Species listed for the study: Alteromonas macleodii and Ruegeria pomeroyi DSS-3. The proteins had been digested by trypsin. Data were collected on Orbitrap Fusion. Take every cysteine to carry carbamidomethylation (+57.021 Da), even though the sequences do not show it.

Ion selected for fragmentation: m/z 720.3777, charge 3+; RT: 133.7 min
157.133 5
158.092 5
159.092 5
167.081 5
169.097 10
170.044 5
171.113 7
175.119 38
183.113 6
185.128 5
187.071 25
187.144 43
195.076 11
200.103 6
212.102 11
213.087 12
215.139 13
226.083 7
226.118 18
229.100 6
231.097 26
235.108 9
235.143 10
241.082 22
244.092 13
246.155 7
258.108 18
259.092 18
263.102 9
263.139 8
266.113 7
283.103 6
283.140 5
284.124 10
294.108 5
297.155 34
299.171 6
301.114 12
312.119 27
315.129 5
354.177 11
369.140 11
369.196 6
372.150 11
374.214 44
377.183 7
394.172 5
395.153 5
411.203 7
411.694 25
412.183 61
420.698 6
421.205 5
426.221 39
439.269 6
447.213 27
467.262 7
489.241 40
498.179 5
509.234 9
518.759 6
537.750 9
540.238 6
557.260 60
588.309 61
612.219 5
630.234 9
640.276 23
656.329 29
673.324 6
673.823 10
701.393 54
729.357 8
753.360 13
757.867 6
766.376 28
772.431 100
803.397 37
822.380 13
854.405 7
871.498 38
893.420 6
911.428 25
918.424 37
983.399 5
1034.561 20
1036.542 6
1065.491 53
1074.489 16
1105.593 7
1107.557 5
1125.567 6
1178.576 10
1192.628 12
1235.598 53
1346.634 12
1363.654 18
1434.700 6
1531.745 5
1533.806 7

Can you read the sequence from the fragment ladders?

For the precursor at m/z 720.3777 in charge state 3+, the neutral mass is 2158.111 Da.

y series, C-terminal residue first, counted from water plus a proton (19.018):
y1 175.119: +156.101 = R
y2 246.155: +71.036 = A
y3 374.214: +128.059 = Q
y4 489.241: +115.027 = D
y5 588.309: +99.068 = V
y6 701.393: +113.084 = L/I
y7 772.431: +71.038 = A
y8 871.498: +99.067 = V
y9 1034.561: +163.063 = Y
y10 1105.593: +71.032 = A
y11 1192.628: +87.035 = S
y? 1533.806: +341.178 = unidentified residues
From: last y ion; to: whole peptide (MH+); difference: 625.31 = unidentified residues

b ladder from the N-terminus, baseline proton = 1.007:
b2 215.139: +214.132 = a mass that would fit L/I + T
b? 854.405: +639.266 = unidentified residues
b? 1125.567: +271.162 = unidentified residues

b 215.139 plus y 1533.806 differs from the neutral mass plus two protons by 411.18 = unidentified residues
b 854.405 plus y 1533.806 differs from the neutral mass plus two protons by 228.09 = a mass that would fit M + P, or N + N
b 854.405 plus y 1192.628 differs from the neutral mass plus two protons by 113.09 = L/I

Combined: <214.132><411.18><228.09>LSAYVALVDQAR. These steps give only the mass of each gap. Any L could be I.

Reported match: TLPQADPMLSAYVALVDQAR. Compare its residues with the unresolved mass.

TL weighs 214.132, for the gap of 214.132.
PQAD weighs 411.175, for the gap of 411.18.
PM weighs 228.093, for the gap of 228.09.
Its calculated mass is 2158.109 Da, and the precursor gives 2158.111.

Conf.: 0.99
Fragment matches: 158.092 y1-17, 175.119 y1, 187.144 a2, 215.139 b2, 246.155 y2, 284.124 internal ADP, 297.155 internal PQA, 315.129 internal QAD, 374.214 y3, 412.183 internal PQAD, 421.205 internal SAYV, 489.241 y4, 509.234 internal PQADP, 588.309 y5, 640.276 internal PQADPM, 701.393 y6, 772.431 y7, 854.405 b8, 871.498 y8, 1034.561 y9, 1105.593 y10, 1107.557 b11-18, 1125.567 b11, 1192.628 y11, 1533.806 y14
Further peaks fit a co-eluting peptide: EEAGENPAQGLFDFVMGGHR (3+, m/z 721.00): 259.092 b2, 369.196 y3, 426.221 y4, 557.260 y5, 630.234 b6, 656.329 y6, 803.397 y7, 918.424 y8, 983.399 b10, 1065.491 y9, 1178.576 y10, 1235.598 y11, 1363.654 y12, 1434.700 y13, 1531.745 y14